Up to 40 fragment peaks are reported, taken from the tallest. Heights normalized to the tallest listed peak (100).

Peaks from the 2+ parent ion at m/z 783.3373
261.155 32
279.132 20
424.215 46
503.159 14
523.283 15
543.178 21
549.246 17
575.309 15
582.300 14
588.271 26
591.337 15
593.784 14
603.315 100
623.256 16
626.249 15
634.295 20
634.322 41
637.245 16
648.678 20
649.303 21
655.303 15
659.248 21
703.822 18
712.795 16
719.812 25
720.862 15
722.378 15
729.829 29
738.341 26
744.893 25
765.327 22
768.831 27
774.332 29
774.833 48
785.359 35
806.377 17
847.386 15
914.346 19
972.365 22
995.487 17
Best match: DC[+57.0215]IASIC[+57.0215]ANLYNK, carrying an aluminium ion in place of three protons (+23.958 Da) at an undetermined site
Confidence: 30%
Ion assignments:
y2: 261.16
y3: 424.22
y5-NH3: 634.32
y6: 722.38
precursor-H2O(2+): 774.33
precursor-NH3(2+): 774.83
y8: 995.49

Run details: This one is from Acetivibrio thermocellus DSM 2360. Protease used: trypsin. Spectra were acquired on timsTOF HT.